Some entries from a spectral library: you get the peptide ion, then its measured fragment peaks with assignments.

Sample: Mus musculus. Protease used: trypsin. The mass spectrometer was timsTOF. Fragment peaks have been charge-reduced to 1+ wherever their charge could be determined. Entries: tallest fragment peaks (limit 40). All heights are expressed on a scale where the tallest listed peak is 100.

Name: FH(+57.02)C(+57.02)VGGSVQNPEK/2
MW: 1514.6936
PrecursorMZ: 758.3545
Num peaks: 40
110.072 11 imm H
129.102 32 y1-18
130.087 13 y1-17
136.076 6
147.113 19 y1
167.093 11
173.092 5
175.119 11
187.108 9 int(SV)
216.098 6
223.082 6
227.102 8 int(PE)
240.134 9
244.166 7
257.161 6
258.145 18 y2-18
272.172 90
275.171 12
285.134 10
299.061 9
314.162 12 a2
325.130 10
342.156 100 b2
343.234 6
355.198 5 y3-18
371.229 17
373.209 35 y3
388.258 8
487.250 10 y4
502.186 21 b3
562.784 7
601.256 7 b4
802.339 9
901.400 6 b8
915.453 18 y9
1014.521 15 y10
1029.459 7 b9
1143.503 14 b10
1174.553 38 y11
1368.634 27 y12
ID confidence: 85%

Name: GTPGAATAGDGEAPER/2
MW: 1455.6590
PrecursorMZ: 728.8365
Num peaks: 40
101.071 17
110.072 68
120.081 36
129.102 100
130.086 15
133.043 11
133.060 17
136.075 25
138.054 26
143.117 14
147.113 36
155.082 45
167.093 62
170.092 50
175.120 68 y1
186.074 11
204.086 12
226.119 59 int(PGA)
254.145 15
269.159 12
282.116 11
297.153 33 int(PGAA)
299.132 28
380.191 18
401.209 16 y3
435.195 20
472.247 17 y4
509.263 28
658.305 29 y6
711.328 37
830.361 63 y8
901.400 46 y9
1002.430 55 y10
1073.460 30 y11
1201.524 12 y13
1261.588 16
1280.567 33 y14-18
1298.594 69 y14
1427.618 24
1438.652 20
ID confidence: 99%

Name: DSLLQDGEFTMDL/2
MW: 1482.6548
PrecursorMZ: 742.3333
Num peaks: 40
104.053 44 imm M
110.071 9
120.081 86 imm F
129.102 13
132.102 57 y1
136.076 20
152.057 9
157.097 12
166.086 10
173.128 9 int(SL-28)
183.113 10 int(SL-18)
187.072 9 int(GE)
187.107 18
201.123 53 int(SL)
203.066 15 b2
205.100 22 int(TM-28)
212.090 14
229.118 22 y2-18
231.113 12 int(FT-18)
233.095 16 int(TM)
233.164 9
242.150 14 int(LQ)
244.093 14 int(QD)
247.075 37 int(MD)
247.128 100 y2
249.122 14 int(FT)
263.138 25
298.140 98 b3-18
302.098 15 int(DGE)
316.150 73 b3
348.122 23 int(TMD)
357.176 12 int(LQD)
378.169 14 y3
413.128 10
429.234 22 b4
430.156 12 int(QDGE)
495.188 15 int(FTMD)
660.251 10
858.380 13 b8
1192.566 10
ID confidence: 99%